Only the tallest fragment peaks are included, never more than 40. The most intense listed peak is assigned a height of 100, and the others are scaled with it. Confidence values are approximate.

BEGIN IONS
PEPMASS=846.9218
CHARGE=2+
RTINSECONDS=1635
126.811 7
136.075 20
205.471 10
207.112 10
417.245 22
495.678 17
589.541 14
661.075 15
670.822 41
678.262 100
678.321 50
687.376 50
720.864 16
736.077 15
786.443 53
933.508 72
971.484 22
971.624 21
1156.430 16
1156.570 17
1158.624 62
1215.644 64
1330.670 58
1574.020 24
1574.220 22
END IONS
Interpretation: AYQDGPQFVNGVLER
P(correct): 0.99
Molecular formula: C75H113N21O24
Calculated monoisotopic mass: 1691.8267 Da
Precursor mass error: +1.4 ppm
Bonds covered: 7 of 14
Taxon: Spironucleus salmonicida
Explained peaks:
136.075,Imm-Y
207.112,a2
417.245,y3
687.376,y6
720.864,y13-H2O^2
786.443,y7
933.508,y8
1158.624,y10
1215.644,y11
1330.670,y12

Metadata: Sample origin: Spironucleus salmonicida. Digest: trypsin. Tandem mass spectra were obtained on Orbitrap Fusion Lumos.